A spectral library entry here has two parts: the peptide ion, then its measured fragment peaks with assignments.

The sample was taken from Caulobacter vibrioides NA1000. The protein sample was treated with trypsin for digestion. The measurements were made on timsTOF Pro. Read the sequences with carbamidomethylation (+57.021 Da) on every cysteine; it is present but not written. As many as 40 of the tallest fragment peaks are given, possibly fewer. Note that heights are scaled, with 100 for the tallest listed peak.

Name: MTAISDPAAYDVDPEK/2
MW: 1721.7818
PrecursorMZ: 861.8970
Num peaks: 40
286.117 50 b3-H2O
304.131 44 b3
373.206 28 y3
389.221 32 a4
391.165 8
399.205 9 b4-H2O
408.119 13
417.216 90 b4
486.235 12 b5-H2O
488.232 14 y4
494.191 12
504.247 12 b5
521.206 11
552.760 15 y10++
555.276 10
583.231 8
587.297 14 y5
601.255 12
601.271 18 b6-H2O
603.274 10
619.275 61 b6
621.278 12
652.238 15
702.325 40 y6
745.848 21 y14++
796.377 12 y15++
803.400 8
804.675 13
822.838 8
846.369 22
855.923 10
864.390 32
864.417 29
1021.482 9
1028.416 8
1104.523 38 y10
1105.524 42 y10 M+1
1219.543 25 y11
1306.578 100 y12
1723.781 67
Conf.: 0.99

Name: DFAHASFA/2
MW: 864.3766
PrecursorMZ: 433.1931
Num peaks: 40
229.051 6
235.105 12 a2
275.207 6
280.137 9
324.132 9
344.169 6
350.158 8
366.165 23
366.172 7
370.183 15
373.147 6
375.172 10
415.211 9
427.208 10 FAHA internal
438.130 7
443.201 15 a4
444.212 8
454.187 8
469.260 8
471.199 27 b4
471.216 10
493.284 6
494.265 7
496.136 7
496.234 7
497.234 9
514.237 17 y5-H2O
542.236 37 b5
545.246 8
573.253 8
585.248 8
601.272 20 a6
611.232 8
611.255 56 b6-H2O
629.266 100 b6
643.284 8
680.314 7
689.310 6
695.327 12
750.350 11 y7
Conf.: 0.95